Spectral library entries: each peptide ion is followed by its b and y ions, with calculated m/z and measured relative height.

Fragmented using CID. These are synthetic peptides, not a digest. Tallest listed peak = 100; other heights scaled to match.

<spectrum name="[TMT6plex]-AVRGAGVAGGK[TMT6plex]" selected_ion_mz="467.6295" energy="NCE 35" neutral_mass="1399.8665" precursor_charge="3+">
<mz>188.642 217.152 245.663 278.692 281.182 301.207 307.203 330.716 342.721 359.226 371.232 376.276 394.745 400.276 420.766 423.256 433.297 456.285 484.796 490.319 501.306 513.306 550.841 556.377 561.356 613.398 660.424 717.446 741.457 788.483 840.525 845.504 911.562 968.584 1025.605</mz>
<RelativeIntensity>4 3 3 13 7 6 3 3 5 4 18 46 11 15 34 21 42 66 6 100 7 21 21 7 78 24 10 6 6 3 5 8 3 1 1</RelativeIntensity>
<label>"y1²⁺" "y2²⁺" "y3²⁺" "b3²⁺" "y4²⁺" "b1" "b4²⁺" "y5²⁺" "b5²⁺" "y6²⁺" "b6²⁺" "y1" "y7²⁺" "b2" "b7²⁺" "y8²⁺" "y2" "b8²⁺" "b9²⁺" "y3" "y9²⁺" "b10²⁺" "y10²⁺" "b3" "y4" "b4" "y5" "y6" "b6" "y7" "b7" "y8" "b8" "b9" "b10"</label>
</spectrum>

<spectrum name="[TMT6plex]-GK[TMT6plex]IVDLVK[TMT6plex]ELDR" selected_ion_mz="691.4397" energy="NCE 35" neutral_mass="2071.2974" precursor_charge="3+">
<mz>322.728 379.270 403.230 428.805 445.269 486.318 532.273 542.860 551.345 592.394 608.859 644.450 658.393 714.935 757.534 771.023 835.545 856.602 889.530 892.087 949.600 971.629 1084.713 1101.683 1183.781</mz>
<RelativeIntensity>1 2 4 2 1 17 1 8 31 2 2 4 2 2 3 5 8 4 1 3 100 24 1 5 1</RelativeIntensity>
<label>"b2²⁺" "b3²⁺" "y3" "b4²⁺" "y5²⁺" "b5²⁺" "y4" "b6²⁺" "y7²⁺" "b7²⁺" "y8²⁺" "b2" "y9²⁺" "y10²⁺" "b3" "b8²⁺" "b9²⁺" "b4" "y5" "b10²⁺" "b11²⁺" "b5" "b6" "y7" "b7"</label>
</spectrum>

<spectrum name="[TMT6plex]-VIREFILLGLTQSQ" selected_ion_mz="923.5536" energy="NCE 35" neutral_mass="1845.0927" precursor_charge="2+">
<mz>329.239 362.167 442.323 463.215 550.855 576.299 598.424 607.397 633.320 635.908 692.450 727.466 742.974 746.404 759.438 807.003 850.519 859.488 874.535 972.572 987.619 1100.703 1119.641 1213.787 1248.683 1270.808 1383.893 1404.785 1484.940 1517.869 1612.999 1700.031</mz>
<RelativeIntensity>5 4 2 9 7 2 8 13 14 25 33 8 32 30 2 91 100 31 15 3 41 47 1 88 1 20 46 5 22 11 12 4</RelativeIntensity>
<label>"b1" "y3" "b2" "y4" "b7²⁺" "y5" "b3" "b8²⁺" "y6" "b9²⁺" "b10²⁺" "b4" "b11²⁺" "y7" "y13²⁺" "b12²⁺" "b13²⁺" "y8" "b5" "y9" "b6" "b7" "y10" "b8" "y11" "b9" "b10" "y12" "b11" "y13" "b12" "b13"</label>
</spectrum>

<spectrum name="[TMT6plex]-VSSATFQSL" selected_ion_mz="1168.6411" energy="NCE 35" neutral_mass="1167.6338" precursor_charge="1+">
<mz>416.271 494.261 503.303 574.340 675.387 753.378 822.456 840.410 950.514 1037.547</mz>
<RelativeIntensity>5 1 12 19 34 1 39 5 100 68</RelativeIntensity>
<label>"b2" "y4" "b3" "b4" "b5" "y7" "b6" "y8" "b7" "b8"</label>
</spectrum>

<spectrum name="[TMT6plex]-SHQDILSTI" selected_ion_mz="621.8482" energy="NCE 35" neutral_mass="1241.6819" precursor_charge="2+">
<mz>233.150 320.182 349.177 405.719 433.266 454.261 462.261 505.777 546.350 556.301 582.320 697.347 789.435 810.431 923.515 1010.547</mz>
<RelativeIntensity>6 6 24 91 3 6 100 54 4 12 6 10 1 34 46 9</RelativeIntensity>
<label>"y2" "y3" "b4²⁺" "b5²⁺" "y4" "b2" "b6²⁺" "b7²⁺" "y5" "b8²⁺" "b3" "b4" "y7" "b5" "b6" "b7"</label>
</spectrum>

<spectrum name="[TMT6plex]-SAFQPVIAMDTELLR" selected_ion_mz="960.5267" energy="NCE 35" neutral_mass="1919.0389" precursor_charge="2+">
<mz>288.203 317.202 388.239 401.287 530.330 531.287 535.308 629.347 631.377 663.366 693.376 746.404 760.419 802.429 859.488 877.445 948.482 972.572 1043.609 1061.566 1160.634 1174.649 1257.687 1289.676 1385.746 1390.724 1519.766 1532.814 1603.851 1632.850 1745.935</mz>
<RelativeIntensity>1 8 17 8 2 1 23 1 54 67 2 7 5 2 20 10 15 14 12 12 5 6 100 35 10 2 6 12 5 4 6</RelativeIntensity>
<label>"y2" "b1" "b2" "y3" "y4" "y9²⁺" "b3" "y11²⁺" "y5" "b4" "y12²⁺" "y6" "b5" "y14²⁺" "b6" "y7" "y8" "b7" "b8" "y9" "y10" "b9" "y11" "b10" "y12" "b11" "b12" "y13" "y14" "b13" "b14"</label>
</spectrum>

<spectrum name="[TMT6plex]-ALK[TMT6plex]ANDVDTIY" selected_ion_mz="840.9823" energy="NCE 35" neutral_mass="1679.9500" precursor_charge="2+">
<mz>301.207 414.291 478.818 536.332 585.866 610.308 634.340 643.379 693.903 725.335 750.445 771.549 1071.656 1170.725 1267.673 1285.752 1380.757</mz>
<RelativeIntensity>4 7 3 43 11 2 3 100 68 3 38 4 3 2 1 2 1</RelativeIntensity>
<label>"b1" "b2" "b5²⁺" "b6²⁺" "b7²⁺" "y5" "y9²⁺" "b8²⁺" "b9²⁺" "y6" "b10²⁺" "b3" "b6" "b7" "y9" "b8" "y10"</label>
</spectrum>

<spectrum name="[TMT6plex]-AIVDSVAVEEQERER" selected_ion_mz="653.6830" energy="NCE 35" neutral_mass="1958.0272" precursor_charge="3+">
<mz>230.635 301.207 304.162 359.186 414.291 423.707 460.263 488.228 513.360 537.762 573.281 589.305 622.815 628.387 666.331 715.419 717.364 723.845 773.379 814.487 828.444 829.921 846.406 885.524 892.965 975.449 984.593 1074.517 1113.635 1242.678 1499.779</mz>
<RelativeIntensity>31 10 7 20 24 33 9 13 10 9 6 4 8 67 69 36 5 9 17 21 20 38 4 37 100 4 10 2 10 7 7</RelativeIntensity>
<label>"y3²⁺" "b1" "y2" "y5²⁺" "b2" "y6²⁺" "y3" "y7²⁺" "b3" "y8²⁺" "y9²⁺" "y4" "y10²⁺" "b4" "y11²⁺" "b5" "y5" "y12²⁺" "y13²⁺" "b6" "b13²⁺" "y14²⁺" "y6" "b7" "b14²⁺" "y7" "b8" "y8" "b9" "b10" "b12"</label>
</spectrum>

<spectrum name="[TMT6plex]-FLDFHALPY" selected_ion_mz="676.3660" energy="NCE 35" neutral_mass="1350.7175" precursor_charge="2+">
<mz>279.134 392.218 431.708 445.242 480.761 537.303 585.829 605.350 747.382 752.418 889.477 960.514 1073.598</mz>
<RelativeIntensity>55 8 6 55 100 77 6 35 11 17 10 26 90</RelativeIntensity>
<label>"y2" "y3" "y7²⁺" "b5²⁺" "b6²⁺" "b7²⁺" "b8²⁺" "b3" "y6" "b4" "b5" "b6" "b7"</label>
</spectrum>